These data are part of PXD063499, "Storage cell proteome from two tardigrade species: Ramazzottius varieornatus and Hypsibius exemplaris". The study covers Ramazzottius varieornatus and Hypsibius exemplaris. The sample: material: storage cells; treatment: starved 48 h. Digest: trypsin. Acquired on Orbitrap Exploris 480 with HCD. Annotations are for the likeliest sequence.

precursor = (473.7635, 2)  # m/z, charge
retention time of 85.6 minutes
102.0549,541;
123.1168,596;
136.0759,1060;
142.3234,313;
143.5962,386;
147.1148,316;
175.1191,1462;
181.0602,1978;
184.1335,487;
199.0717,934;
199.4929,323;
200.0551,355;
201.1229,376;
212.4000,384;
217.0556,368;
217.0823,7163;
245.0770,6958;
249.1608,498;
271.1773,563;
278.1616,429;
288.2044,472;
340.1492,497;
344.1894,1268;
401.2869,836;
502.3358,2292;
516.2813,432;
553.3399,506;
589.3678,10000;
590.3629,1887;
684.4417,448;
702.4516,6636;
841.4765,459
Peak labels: 175.1191 (y1 +R); 288.2044 (y2 +L); 401.2869 (y3 +L); 502.3358 (y4 +T); 589.3678 (y5 +S); 702.4516 (y6 +L); 245.0770 (b2 +DE); 271.1773 (y2-NH3); 684.4417 (y6-H2O); 340.1492 (b3-H2O); 217.0823 (a2); 201.1229 (int. LS); 102.0549 (imm. E)
First choice: DELSTLLR, probability 0.99
PTMs: none; Chemical formula: C40H71N11O15; Precursor error: -0.7 ppm; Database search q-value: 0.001; Protein: Laminin subunit alpha (RvY_12864-1, A0A1D1VTH3); Taxon: Ramazzottius varieornatus; Stretches of unproven order: D1-E2